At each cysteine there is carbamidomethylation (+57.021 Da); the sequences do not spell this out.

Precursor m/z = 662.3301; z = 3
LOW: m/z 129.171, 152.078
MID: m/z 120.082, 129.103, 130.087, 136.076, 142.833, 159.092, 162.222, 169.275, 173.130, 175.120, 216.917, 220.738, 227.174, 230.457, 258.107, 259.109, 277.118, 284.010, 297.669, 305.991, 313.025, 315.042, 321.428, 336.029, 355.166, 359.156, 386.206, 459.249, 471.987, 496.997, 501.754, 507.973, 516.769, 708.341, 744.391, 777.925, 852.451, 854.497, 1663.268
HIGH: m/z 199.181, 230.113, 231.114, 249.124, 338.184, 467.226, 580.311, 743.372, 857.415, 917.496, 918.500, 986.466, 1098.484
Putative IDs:
#1 LLTQEWVQENYLEYR isolated at M+1	80%
#2 LLTQEWVQ[+0.9840]ENYLEYR	10%
Labelled peaks, taking the likeliest candidate: Imm-Y at 136.08; Imm-W at 159.09; y1 at 175.12; a2 at 199.18; b2 at 227.17; y2 at 338.18; internal TQE at 359.16; y3 at 467.23; y4 at 580.31; y5 at 743.37; b7-H2O at 852.45; y6 at 857.42; y7 at 986.47

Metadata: The biological material was derived from Homo sapiens. The protease used was trypsin. For these spectra the fragmentation method was HCD.